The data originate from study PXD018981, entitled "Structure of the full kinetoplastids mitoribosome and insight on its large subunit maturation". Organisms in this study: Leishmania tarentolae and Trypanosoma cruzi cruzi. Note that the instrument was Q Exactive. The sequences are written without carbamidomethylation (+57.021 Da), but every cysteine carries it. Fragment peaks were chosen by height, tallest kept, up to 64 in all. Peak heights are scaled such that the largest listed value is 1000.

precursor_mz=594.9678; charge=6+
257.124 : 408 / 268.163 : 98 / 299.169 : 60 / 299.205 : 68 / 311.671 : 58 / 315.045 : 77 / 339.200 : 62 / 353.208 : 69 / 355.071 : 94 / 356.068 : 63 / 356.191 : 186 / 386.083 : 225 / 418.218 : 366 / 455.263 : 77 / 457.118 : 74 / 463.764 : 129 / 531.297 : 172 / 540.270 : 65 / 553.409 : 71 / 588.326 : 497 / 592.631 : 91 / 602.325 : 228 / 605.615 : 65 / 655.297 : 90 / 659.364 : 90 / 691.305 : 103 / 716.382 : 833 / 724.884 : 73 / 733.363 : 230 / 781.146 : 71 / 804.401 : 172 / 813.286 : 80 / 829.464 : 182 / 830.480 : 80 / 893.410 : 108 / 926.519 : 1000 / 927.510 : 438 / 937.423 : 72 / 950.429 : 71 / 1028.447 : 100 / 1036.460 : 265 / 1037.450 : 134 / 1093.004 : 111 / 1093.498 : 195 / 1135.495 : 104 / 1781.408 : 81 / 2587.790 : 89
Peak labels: none made
Assignment: unidentified
Precursor neutral mass: 3563.763 Da